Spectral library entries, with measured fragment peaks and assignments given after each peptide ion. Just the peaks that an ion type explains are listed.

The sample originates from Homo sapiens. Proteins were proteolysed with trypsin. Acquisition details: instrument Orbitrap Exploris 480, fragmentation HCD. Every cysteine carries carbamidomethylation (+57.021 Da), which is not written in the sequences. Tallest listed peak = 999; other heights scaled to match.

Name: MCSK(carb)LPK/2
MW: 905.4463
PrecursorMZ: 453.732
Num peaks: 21
129.102 364 y1-H2O+
130.087 108 y1-NH3+
133.043 134 C(cam) immonium
147.113 252 y1+
226.155 224 y2-H2O+
244.166 999 y2+
264.084 216 a2+
292.078 429 b2+
357.250 185 y3+
372.225 131 internal-SK(carb)L
379.115 68 b3+
379.701 98 y6-NH3++
388.209 269 y6++
419.172 200 internal-CSK(carb)
445.222 176 precursor-NH3++
532.255 154 internal-CSK(carb)L
550.215 56 b4+
598.357 232 y5-NH3+
615.383 996 y5+
758.388 301 y6-NH3+
775.415 980 y6+
Conf.: fairly confident

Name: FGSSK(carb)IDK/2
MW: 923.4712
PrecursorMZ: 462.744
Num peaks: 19
120.081 999 F immonium
129.103 218 y1-H2O+
130.086 42 y1-NH3+
147.114 101 y1+
177.103 129 a2+
205.097 156 b2+
262.140 49 y2+
292.129 23 b3+
352.187 17 y6-NH3++
375.226 49 y3+
453.736 50 precursor-H2O++
546.330 19 y4+
616.325 20 y5-NH3+
633.368 25 y5+
703.364 64 y6-NH3+
720.387 163 y6+
759.409 41 y7-H2O+
760.383 128 y7-NH3+
777.409 285 y7+
Conf.: fairly confident